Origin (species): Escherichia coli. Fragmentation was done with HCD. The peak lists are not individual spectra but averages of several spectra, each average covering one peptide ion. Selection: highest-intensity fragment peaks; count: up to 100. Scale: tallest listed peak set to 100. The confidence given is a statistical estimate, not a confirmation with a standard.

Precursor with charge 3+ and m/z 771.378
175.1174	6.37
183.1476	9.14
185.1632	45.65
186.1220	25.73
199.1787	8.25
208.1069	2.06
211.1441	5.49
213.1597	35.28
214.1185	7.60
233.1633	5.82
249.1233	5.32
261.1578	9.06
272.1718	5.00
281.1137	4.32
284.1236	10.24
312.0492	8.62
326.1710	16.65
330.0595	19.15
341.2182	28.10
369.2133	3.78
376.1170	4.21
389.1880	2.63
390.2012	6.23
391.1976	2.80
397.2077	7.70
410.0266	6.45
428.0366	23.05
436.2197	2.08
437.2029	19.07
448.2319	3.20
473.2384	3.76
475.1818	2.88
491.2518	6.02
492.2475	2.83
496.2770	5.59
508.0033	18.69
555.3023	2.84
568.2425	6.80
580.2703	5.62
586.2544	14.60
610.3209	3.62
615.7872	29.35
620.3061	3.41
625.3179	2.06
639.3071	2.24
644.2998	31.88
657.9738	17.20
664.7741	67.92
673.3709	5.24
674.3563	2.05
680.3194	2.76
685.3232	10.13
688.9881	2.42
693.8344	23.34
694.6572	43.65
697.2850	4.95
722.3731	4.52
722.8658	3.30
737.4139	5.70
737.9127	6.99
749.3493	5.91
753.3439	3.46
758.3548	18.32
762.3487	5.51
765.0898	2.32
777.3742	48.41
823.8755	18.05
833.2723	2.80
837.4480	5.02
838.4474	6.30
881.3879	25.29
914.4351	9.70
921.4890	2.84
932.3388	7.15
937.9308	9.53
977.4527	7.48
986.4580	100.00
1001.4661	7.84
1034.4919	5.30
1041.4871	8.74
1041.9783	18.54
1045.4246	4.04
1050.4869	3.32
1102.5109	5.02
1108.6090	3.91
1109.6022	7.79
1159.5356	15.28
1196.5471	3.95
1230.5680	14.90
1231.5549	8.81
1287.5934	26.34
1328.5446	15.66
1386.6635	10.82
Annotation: 175.1174 = y1 +R; 448.2319 = y3 +C(+57.02)L; 680.3194 = y5 +MT; 777.3742 = y6 +P; 389.1880 = y6²⁺; 914.4351 = y7 +H; 1001.4661 = y8 +S; 1102.5109 = y9 +T; 1159.5356 = y10 +G; 580.2703 = y10²⁺; 1230.5680 = y11 +A; 615.7872 = y11²⁺; 1287.5934 = y12 +G; 644.2998 = y12²⁺; 1386.6635 = y13 +V; 693.8344 = y13²⁺; 758.3548 = y14²⁺ +E; 823.8755 = y15²⁺ +M; 881.3879 = y16²⁺ +D; 937.9308 = y17²⁺ +L; 986.4580 = y18²⁺ +P; 657.9738 = y18³⁺; 1050.4869 = y19²⁺ +Q; 213.1597 = b2 +IV; 341.2182 = b3 +Q; 685.3232 = y13-NH3²⁺; 749.3493 = y14-H2O²⁺; 977.4527 = y18-H2O²⁺; 1041.4871 = y19-H2O²⁺; 1041.9783 = y19-NH3²⁺; 185.1632 = a2; 183.1476 = PL-CO internal; 211.1441 = PL internal; 326.1710 = PLD internal; 376.1170 = DME internal; 475.1818 = DMEV internal; 586.2544 = PLDME internal; 1231.5549 = y11 isotope
Best candidate: IVQPLDMEVGAGTSHPMTC(+57.02)LR (confidence 0.99)
PTMs: carbamidomethylation on C19
Chemical formula: C97H162N28O31S3
Matched intensity: 59%
Cleavages seen: 17 of 20